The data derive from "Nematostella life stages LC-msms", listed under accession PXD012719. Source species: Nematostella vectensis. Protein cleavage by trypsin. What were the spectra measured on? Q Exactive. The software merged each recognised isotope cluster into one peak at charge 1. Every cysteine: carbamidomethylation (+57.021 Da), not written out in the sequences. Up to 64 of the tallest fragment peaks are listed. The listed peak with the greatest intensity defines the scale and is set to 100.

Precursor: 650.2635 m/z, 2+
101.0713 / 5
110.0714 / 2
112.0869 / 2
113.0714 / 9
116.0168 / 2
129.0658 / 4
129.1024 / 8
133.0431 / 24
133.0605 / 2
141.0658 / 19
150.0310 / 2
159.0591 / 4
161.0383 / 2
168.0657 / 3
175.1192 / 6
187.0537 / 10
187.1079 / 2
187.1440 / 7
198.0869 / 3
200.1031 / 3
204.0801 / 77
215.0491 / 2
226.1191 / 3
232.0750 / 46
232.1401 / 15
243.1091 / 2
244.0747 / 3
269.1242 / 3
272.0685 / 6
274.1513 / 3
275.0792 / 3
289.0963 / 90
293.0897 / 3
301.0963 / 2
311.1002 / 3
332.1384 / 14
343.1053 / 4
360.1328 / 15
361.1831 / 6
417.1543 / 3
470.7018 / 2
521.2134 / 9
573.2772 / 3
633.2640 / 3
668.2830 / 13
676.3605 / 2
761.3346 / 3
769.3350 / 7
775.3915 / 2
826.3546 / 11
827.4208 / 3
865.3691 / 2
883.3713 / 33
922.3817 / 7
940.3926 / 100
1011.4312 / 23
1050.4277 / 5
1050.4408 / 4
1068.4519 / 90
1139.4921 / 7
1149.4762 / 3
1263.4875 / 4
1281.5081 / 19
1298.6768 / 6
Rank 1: CAGAGGGTFCEGR
Chance of being right: 99%
Monoisotopic mass: 1298.5132 Da; Precursor error: -0.6 ppm; Bond coverage: 12 of 12; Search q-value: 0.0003; Protein match: Chitin-binding type-2 domain-containing protein (NEMVEDRAFT_v1g180912, A7RQV4); Species: Nematostella vectensis
What each peak is:
101.0713 / 5 int(AG-CO)
110.0714 / 2 ?
112.0869 / 2 Imm-R-NH3
113.0714 / 9 ?
116.0168 / 2 ?
129.0658 / 4 int(AG)
129.1024 / 8 ?
133.0431 / 24 a1
133.0605 / 2 ?
141.0658 / 19 ?
150.0310 / 2 ?
159.0591 / 4 ?
161.0383 / 2 ?
168.0657 / 3 ?
175.1192 / 6 y1
187.0537 / 10 ?
187.1079 / 2 ?
187.1440 / 7 ?
198.0869 / 3 ?
200.1031 / 3 int(AGA)
204.0801 / 77 a2
215.0491 / 2 ?
226.1191 / 3 ?
232.0750 / 46 b2
232.1401 / 15 y2
243.1091 / 2 int(GAGG)
244.0747 / 3 ?
269.1242 / 3 ?
272.0685 / 6 ?
274.1513 / 3 ?
275.0792 / 3 ?
289.0963 / 90 b3
293.0897 / 3 ?
301.0963 / 2 ?
311.1002 / 3 ?
332.1384 / 14 a4
343.1053 / 4 ?
360.1328 / 15 b4
361.1831 / 6 y3
417.1543 / 3 b5
470.7018 / 2 y9(2+)
521.2134 / 9 y4
573.2772 / 3 ?
633.2640 / 3 ?
668.2830 / 13 y5
676.3605 / 2 ?
761.3346 / 3 ?
769.3350 / 7 y6
775.3915 / 2 ?
826.3546 / 11 y7
827.4208 / 3 ?
865.3691 / 2 y8-H2O
883.3713 / 33 y8
922.3817 / 7 y9-H2O
940.3926 / 100 y9
1011.4312 / 23 y10
1050.4277 / 5 ?
1050.4408 / 4 y11-H2O
1068.4519 / 90 y11
1139.4921 / 7 y12
1149.4762 / 3 ?
1263.4875 / 4 ?
1281.5081 / 19 ?
1298.6768 / 6 ?